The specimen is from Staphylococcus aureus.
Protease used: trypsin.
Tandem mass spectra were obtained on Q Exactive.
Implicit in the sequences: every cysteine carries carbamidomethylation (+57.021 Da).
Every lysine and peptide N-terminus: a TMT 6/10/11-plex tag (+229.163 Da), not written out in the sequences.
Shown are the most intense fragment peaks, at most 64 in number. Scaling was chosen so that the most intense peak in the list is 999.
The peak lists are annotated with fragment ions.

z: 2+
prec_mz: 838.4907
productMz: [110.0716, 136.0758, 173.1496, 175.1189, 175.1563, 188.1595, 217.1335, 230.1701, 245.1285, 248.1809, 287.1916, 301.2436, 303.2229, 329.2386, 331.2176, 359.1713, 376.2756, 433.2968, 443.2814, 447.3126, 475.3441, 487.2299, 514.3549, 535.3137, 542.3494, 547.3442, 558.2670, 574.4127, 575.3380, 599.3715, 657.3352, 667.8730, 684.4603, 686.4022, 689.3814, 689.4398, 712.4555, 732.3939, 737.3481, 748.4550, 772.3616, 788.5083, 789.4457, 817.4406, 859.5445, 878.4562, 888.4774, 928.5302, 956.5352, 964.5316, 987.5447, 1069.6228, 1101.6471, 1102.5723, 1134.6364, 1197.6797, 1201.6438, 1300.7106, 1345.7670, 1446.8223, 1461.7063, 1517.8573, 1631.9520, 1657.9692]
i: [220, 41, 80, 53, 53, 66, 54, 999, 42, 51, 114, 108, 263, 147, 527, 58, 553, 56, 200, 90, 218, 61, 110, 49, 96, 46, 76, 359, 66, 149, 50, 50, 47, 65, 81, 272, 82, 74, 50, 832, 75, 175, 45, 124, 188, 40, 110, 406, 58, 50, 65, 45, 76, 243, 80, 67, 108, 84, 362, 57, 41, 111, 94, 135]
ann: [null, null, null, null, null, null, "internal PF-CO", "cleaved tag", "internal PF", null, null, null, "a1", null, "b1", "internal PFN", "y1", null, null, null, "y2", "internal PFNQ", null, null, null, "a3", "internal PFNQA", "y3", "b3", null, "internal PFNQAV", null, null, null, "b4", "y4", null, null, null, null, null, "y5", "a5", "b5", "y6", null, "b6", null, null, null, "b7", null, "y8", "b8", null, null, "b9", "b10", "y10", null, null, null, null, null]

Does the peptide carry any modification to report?
No modification to report.

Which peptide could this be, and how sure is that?
#1 TPFNQAVDVVK (confidence 99%)

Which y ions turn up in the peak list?
y1, y2, y3, y4, y5, y6, y8 and y10.

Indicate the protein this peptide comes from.
Alcohol dehydrogenase (adh, Q99W07), residues 242 to 252.